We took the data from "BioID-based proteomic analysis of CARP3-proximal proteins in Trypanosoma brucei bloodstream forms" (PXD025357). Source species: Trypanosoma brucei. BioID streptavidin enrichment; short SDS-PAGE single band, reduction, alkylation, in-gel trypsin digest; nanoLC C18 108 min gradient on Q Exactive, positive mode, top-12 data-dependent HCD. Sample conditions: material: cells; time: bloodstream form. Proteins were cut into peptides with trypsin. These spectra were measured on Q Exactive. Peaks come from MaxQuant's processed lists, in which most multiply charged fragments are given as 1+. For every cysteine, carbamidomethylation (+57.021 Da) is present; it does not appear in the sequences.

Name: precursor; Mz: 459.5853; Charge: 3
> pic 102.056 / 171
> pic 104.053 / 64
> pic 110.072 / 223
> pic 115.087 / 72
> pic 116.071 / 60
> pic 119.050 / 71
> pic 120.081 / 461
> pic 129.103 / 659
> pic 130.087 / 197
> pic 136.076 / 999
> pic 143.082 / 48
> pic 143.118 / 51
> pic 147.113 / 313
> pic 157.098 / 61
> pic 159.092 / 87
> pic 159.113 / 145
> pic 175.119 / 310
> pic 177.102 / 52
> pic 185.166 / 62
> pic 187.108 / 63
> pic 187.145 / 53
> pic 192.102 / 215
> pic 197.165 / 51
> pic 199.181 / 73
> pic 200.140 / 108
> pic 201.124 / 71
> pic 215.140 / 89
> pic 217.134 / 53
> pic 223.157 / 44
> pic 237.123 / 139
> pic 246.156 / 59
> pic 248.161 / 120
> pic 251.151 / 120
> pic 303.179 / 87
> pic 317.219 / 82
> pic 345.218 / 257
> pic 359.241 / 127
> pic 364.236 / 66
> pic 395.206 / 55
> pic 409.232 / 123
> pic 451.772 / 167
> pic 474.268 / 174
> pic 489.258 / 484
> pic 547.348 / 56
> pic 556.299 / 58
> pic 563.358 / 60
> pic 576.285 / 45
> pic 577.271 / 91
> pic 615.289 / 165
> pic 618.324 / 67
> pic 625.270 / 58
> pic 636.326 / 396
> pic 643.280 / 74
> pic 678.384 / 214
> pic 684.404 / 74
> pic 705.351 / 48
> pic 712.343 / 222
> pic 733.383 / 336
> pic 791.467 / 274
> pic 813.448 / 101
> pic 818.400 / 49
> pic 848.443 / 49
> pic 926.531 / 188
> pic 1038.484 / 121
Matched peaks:
| m/z | ion |
|---|---|
| 102.06 | imm(E) |
| 110.07 | imm(H) |
| 116.07 | y2-NH3 2+ |
| 129.10 | y1-H2O |
| 130.09 | y1-NH3 |
| 136.08 | imm(Y) |
| 147.11 | y1 |
| 237.12 | a2 |
| 248.16 | y2 |
| 547.35 | y5 |
| 556.30 | b10-H2O 2+ |
| 684.40 | y6 |
| 813.45 | y7 |
| 926.53 | y8 |
Likeliest peptide: YTSVIEHLSVTK - 99%
Modifications: none
Elemental formula: C62H101N15O20
Precursor mass error: -0.5 ppm
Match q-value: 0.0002
Protein match: Uncharacterized protein (Tb06.30P15.340, Q586I0)
Protein positions: 353-364
Protein's organism: Trypanosoma brucei
Order taken from the database: Y1-V4, L8-V10